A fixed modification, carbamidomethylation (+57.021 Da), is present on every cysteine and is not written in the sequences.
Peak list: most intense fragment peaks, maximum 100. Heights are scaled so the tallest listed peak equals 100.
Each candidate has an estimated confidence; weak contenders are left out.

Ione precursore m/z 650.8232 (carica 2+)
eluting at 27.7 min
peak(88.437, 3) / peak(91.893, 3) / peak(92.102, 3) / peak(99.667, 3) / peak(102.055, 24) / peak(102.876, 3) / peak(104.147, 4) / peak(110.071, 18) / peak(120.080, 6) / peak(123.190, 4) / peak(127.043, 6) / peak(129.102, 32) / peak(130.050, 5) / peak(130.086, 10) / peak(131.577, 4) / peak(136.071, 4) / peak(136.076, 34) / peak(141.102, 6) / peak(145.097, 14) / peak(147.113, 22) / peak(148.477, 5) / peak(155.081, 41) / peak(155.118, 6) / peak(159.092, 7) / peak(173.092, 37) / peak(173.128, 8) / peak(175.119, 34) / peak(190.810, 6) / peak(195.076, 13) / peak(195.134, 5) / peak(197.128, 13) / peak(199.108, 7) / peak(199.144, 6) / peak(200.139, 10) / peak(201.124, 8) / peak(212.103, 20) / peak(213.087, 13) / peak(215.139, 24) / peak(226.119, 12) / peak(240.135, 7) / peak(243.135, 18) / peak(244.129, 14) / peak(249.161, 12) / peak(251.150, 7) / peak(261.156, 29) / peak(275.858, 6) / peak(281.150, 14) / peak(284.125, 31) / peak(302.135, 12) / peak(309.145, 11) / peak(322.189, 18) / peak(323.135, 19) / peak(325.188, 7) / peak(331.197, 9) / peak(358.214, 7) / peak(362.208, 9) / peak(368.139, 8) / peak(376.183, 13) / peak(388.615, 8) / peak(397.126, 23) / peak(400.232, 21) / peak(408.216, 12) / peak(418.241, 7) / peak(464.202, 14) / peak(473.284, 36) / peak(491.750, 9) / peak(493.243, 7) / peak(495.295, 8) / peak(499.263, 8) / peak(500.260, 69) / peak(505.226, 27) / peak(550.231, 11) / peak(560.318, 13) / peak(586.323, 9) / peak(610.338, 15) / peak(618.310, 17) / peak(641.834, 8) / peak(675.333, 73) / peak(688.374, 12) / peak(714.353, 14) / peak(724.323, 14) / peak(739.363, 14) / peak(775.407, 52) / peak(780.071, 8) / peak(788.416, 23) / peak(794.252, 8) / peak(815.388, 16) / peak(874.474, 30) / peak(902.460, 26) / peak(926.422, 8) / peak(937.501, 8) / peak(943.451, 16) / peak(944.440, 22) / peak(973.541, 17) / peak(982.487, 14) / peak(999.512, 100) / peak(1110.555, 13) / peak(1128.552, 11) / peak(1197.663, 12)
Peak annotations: {"y1+ +K": 147.11, "y2+ +N": 261.16, "y3+ +D": 376.18, "y4+ +E": 505.23, "y5+ +I": 618.31, "y6+ +G": 675.33, "y7+ +L": 788.42, "y8+ +N": 902.46, "y9+ +P": 999.51, "y9++": 500.26, "y10+ +E": 1128.55, "b2+ +AT": 173.09, "b3+ +E": 302.14, "y1-H2O+": 129.10, "y1-NH3+": 130.09, "y2-NH3+": 244.13, "y9-NH3+": 982.49, "y9-NH3++": 491.75, "b2-H2O+": 155.08, "b3-H2O+": 284.13, "a2+": 145.10, "internal PNL": 325.19, "internal PNLGI": 495.30, "E immonium": 102.06}
Top hit: ATEPNLGIEDNK - confident, 99%
PTMs: none
Intensity explained: 42%
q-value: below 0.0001
Observed mass: 1299.632 Da
Order taken from the database: A1-T2

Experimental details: The sample material stems from Prevotella intermedia ATCC 25611 = DSM 20706. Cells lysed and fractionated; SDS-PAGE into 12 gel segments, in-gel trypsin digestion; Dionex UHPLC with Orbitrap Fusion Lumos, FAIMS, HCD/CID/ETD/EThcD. Conditions of this sample: strain: ATCC 25611. Protease for the digest: trypsin. Analysis was carried out on Orbitrap Fusion Lumos.